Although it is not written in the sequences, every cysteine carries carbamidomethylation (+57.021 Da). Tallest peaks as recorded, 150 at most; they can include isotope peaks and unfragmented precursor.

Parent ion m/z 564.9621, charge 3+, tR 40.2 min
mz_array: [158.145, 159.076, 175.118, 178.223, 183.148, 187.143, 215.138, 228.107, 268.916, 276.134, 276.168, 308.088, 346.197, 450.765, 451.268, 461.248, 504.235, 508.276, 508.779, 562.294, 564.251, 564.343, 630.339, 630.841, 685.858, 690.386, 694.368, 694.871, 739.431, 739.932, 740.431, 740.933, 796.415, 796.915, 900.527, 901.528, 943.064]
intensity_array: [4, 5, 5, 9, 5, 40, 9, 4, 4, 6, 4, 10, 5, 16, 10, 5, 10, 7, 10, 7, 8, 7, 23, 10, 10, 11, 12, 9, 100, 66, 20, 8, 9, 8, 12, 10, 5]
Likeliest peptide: TGFQMLDPIKTAQSR (prob. 99%)
PTMs: none
Theoretical neutral mass: 1691.8665 Da
Precursor error: -1.2 ppm
Bonds covered: 10 of 14
Measured neutral mass: 1691.864 Da
Ion assignments: 175.118 y1, 461.248 y4, 562.294 y5, 690.386 y6, 900.527 y8, 450.765 y8++, 508.276 y9++, 630.339 y11++, 694.368 y12++, 796.415 y14++, 159.076 b2, 685.858 y12-NH3++, 451.268 y8++ M+1, 630.841 y11++ M+1, 694.871 y12++ M+1, 796.915 y14++ M+1, 901.528 y8 M+1

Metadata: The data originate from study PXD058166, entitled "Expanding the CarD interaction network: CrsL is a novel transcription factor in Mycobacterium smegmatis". The analysed material came from Mycolicibacterium smegmatis. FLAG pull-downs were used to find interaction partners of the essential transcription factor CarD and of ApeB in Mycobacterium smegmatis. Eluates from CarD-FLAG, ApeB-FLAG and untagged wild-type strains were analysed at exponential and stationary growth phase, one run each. Experimental condition: material: cells; genotype: CarD-FLAG; treatment: anhydrotetracycline induction; dose: 1 ng/mL anhydrotetracycline; time: stationary phase (24 h); medium: Middlebrook 7H9 with 0.2% glycerol and 0.05% Tween 80; extract: anti-FLAG immunoprecipitation eluate. Digestion of the proteins employed trypsin. Precursors were fragmented using HCD; instrument: Orbitrap Fusion Lumos.